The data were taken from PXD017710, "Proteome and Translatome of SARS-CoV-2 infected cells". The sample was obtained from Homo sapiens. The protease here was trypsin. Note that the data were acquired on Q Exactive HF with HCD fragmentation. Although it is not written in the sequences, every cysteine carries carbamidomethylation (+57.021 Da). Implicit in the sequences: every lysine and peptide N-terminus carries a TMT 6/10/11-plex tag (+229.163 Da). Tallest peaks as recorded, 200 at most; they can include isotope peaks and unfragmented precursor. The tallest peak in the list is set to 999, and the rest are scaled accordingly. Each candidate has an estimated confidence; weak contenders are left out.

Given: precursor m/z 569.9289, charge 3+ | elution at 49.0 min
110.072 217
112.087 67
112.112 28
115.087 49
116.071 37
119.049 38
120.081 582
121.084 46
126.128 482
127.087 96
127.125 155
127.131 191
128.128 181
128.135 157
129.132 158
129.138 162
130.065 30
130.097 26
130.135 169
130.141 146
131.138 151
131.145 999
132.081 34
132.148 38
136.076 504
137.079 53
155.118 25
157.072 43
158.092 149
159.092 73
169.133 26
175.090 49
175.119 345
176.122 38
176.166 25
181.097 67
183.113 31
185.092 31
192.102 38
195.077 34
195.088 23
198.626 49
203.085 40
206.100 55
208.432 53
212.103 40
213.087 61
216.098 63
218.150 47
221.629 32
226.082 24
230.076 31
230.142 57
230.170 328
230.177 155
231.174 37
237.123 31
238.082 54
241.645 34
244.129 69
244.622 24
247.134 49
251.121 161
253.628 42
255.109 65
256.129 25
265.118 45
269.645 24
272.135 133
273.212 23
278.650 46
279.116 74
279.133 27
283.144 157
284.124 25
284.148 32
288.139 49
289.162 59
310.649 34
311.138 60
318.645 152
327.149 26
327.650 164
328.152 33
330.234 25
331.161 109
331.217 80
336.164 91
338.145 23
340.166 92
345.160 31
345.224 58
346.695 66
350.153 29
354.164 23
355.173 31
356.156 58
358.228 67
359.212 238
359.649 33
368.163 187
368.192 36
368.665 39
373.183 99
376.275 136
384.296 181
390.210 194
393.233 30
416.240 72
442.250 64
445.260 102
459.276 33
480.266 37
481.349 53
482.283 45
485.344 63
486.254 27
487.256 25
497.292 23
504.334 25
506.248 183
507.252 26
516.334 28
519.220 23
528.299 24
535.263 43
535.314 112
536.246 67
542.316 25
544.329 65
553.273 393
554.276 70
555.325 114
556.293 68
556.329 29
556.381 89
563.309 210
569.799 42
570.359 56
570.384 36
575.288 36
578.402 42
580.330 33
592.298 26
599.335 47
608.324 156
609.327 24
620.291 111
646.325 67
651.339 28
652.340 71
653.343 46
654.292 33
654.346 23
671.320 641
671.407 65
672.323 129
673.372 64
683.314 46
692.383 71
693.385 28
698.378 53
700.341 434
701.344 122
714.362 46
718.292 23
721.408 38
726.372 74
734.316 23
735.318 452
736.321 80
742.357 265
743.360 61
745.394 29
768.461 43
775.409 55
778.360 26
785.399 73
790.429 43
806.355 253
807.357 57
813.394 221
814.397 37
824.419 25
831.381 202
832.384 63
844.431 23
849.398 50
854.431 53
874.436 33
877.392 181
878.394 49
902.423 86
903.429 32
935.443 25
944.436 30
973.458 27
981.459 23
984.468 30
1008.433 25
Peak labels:
175.119,y1 +R
289.162,y2 +N
390.210,y3 +T
553.273,y4 +Y
700.341,y5 +F
831.381,y6 +M
902.423,y7 +A
973.458,y8 +A
359.212,b1 +E
506.248,b2 +M(ox)
620.291,b3 +N
735.318,b4 +D
806.355,b5 +A
877.392,b6 +A
1008.433,b7 +M
158.092,y1-NH3
272.135,y2-NH3
373.183,y3-NH3
535.263,y4-H2O
536.246,y4-NH3
683.314,y5-NH3
442.250,b2-CH4SO
556.293,b3-CH4SO
671.320,b4-CH4SO
718.292,b4-NH3
742.357,b5-CH4SO
813.394,b6-CH4SO
944.436,b7-CH4SO
331.217,a1
592.298,a3
778.360,a5
849.398,a6
175.090,int AM-CO
203.085,int AM
216.098,int TN
230.076,int ND
237.123,int YT-CO
251.121,int MF-CO
265.118,int YT
279.116,int MF
283.144,int FY-CO
311.138,int FY
350.153,int AMF
112.087,immonium R-NH3
120.081,immonium F
136.076,immonium Y
230.170,tag ion
126.128,reporter
127.125,reporter
127.131,reporter
128.128,reporter
128.135,reporter
129.132,reporter
129.138,reporter
130.135,reporter
130.141,reporter
131.138,reporter
131.145,reporter
121.084,immonium F isotope
132.148,reporter isotope
137.079,immonium Y isotope
176.122,y1 isotope
231.174,tag ion isotope
284.148,int FY-CO isotope
507.252,b2 isotope
554.276,y4 isotope
672.323,b4-CH4SO isotope
701.344,y5 isotope
736.321,b4 isotope
743.360,b5-CH4SO isotope
807.357,b5 isotope
814.397,b6-CH4SO isotope
832.384,y6 isotope
878.394,b6 isotope
903.429,y7 isotope
Matches: {"EM(ox)NDAAMFYTNR": "99%"}
Elemental formula: C69[13C]4H111N18[15N]O24S2 | Intensity explained: 63% | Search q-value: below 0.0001 | Source protein: Adenylyl cyclase-associated protein 1 (CAP1, Q01518) | Taxon: Homo sapiens | Precursor neutral mass: 1706.765 Da | Residues the ladder does not order: none